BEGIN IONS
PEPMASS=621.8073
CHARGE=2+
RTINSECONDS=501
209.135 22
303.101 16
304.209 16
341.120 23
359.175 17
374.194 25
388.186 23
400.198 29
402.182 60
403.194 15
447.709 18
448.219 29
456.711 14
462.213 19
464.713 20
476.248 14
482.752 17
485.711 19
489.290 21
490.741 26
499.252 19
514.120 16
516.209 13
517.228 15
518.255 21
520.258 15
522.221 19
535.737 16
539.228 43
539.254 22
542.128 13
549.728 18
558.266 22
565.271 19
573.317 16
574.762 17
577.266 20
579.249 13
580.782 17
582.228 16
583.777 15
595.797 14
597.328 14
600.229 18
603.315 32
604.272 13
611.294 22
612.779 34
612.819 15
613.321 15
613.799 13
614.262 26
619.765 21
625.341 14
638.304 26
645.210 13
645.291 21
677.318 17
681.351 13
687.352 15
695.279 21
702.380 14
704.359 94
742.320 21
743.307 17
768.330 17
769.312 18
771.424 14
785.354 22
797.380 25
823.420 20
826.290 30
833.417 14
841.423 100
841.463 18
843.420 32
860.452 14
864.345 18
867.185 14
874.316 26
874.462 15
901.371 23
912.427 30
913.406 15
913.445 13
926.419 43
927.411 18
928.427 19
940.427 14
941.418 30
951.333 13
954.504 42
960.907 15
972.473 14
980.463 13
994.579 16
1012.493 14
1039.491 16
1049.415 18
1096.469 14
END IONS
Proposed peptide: SSNIHTYHVGK [99%]
Precursor error: -12.3 ppm
Intensity explained: 28%
Backbone bonds with an ion: 7 of 10
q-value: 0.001
Neutral mass: 1241.600 Da
Termini: one end was not made by the enzyme
Order taken from the database: S1-N3, G10-K11
Peak labels: [(402.182, "b7++"), (462.213, "b8-NH3++"), (520.258, "b9++"), (522.221, "b5-NH3"), (539.228, "internal-HTYH"), (539.254, "b5"), (603.315, "y5"), (612.819, "precursor-H2O++"), (613.321, "precursor-H2O++ iso1"), (687.352, "y6-NH3"), (704.359, "y6"), (785.354, "b7-H2O"), (823.420, "y7-H2O"), (841.423, "y7"), (912.427, "a8"), (940.427, "b8"), (954.504, "y8"), (1039.491, "b9")]

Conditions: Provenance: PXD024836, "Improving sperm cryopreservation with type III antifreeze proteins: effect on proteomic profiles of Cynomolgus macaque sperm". Conditions of this sample: organism: Macaca fascicularis; material: sperm. Protein cleavage by trypsin. Data were collected on timsTOF Pro.